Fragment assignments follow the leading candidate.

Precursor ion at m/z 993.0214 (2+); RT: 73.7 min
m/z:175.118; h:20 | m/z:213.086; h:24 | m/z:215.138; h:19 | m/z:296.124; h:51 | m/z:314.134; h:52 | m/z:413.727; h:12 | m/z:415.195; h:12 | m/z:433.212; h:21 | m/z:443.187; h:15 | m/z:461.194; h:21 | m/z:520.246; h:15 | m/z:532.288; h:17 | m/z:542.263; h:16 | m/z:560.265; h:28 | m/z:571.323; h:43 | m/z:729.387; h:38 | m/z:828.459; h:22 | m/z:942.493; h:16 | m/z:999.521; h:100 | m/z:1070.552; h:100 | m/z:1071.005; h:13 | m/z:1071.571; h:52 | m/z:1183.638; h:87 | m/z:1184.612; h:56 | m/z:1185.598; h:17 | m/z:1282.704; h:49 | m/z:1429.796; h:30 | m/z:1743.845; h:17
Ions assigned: 175.118 [y1+ +R], 571.323 [y5+], 729.387 [y7+ +GT], 828.459 [y8+ +V], 942.493 [y9+ +N], 999.521 [y10+ +G], 1070.552 [y11+ +A], 1183.638 [y12+ +I], 1282.704 [y13+ +V], 1429.796 [y14+ +F], 215.138 [a2+], 213.086 [internal-PD], 296.124 [internal-PDT-H2O], 314.134 [internal-PDT]
Plausible peptides: {"ELPDTFVIAGNVGTPEAVR": "high, 99%"}
Chemical formula: C88H141N23O29
Mass error: +0.9 ppm
Share of listed intensity explained: 68%
Bond coverage: 10 of 18
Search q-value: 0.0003
Taxon: Streptococcus pneumoniae
Measured neutral mass: 1984.028 Da
Order not fixed by the main ion series: E1-T5, G13-T14, P15-V18

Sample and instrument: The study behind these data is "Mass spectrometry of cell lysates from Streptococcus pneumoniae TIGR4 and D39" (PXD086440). The study covers Streptococcus pneumoniae TIGR4 and Streptococcus pneumoniae D39. Conditions of this sample: strain: D39; genotype: wild type; material: cell lysate; extract: size-exclusion fractions 4-5, >10 kDa, SDS-PAGE band. Proteins were digested with trypsin. Run on Q Exactive HF, fragmented with HCD.